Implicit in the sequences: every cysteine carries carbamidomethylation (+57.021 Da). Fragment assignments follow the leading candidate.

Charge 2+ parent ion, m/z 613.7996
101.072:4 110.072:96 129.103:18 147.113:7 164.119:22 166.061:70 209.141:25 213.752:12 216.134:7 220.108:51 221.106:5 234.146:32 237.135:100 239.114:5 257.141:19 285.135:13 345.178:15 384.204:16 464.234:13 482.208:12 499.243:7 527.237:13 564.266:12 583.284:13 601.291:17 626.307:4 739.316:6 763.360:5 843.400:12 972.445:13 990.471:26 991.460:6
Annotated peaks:
147.113: y1+ +K
234.146: y2+ +S
464.234: y4+ +TE
601.291: y5+ +H
843.400: y7+ +NQ
990.471: y8+ +F
564.266: y9++ +H
237.135: b2+ +VH
384.204: b3+ +F
626.307: b5+ +NQ
763.360: b6+ +H
129.103: y1-H2O+
216.134: y2-H2O+
345.178: y3-H2O+
583.284: y5-H2O+
972.445: y8-H2O+
209.141: a2+
221.106: HT-H2O internal
239.114: HT internal
257.141: HF-CO internal
285.135: HF internal
527.237: HFNQ internal
101.072: immonium Q
110.072: immonium H
Top hit: VHFNQHTESK - near certain, 99%
Formula: C53H79N17O17 | Theoretical neutral mass: 1225.5840 Da | Precursor error: +0.5 ppm | Matched intensity: 72% | Backbone bonds with an ion: 7 of 9 | Residues the ladder does not order: N4-Q5, T7-E8

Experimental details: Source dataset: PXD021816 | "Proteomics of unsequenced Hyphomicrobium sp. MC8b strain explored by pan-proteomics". The sample was sourced from Hyphomicrobium sp. MC8b. Conditions of this sample: strain: MC8b; material: cells; medium: mineral minimal medium; time: exponential phase; genome: PRJEB40967. Proteins were proteolysed with trypsin. What were the spectra measured on? Q Exactive HF.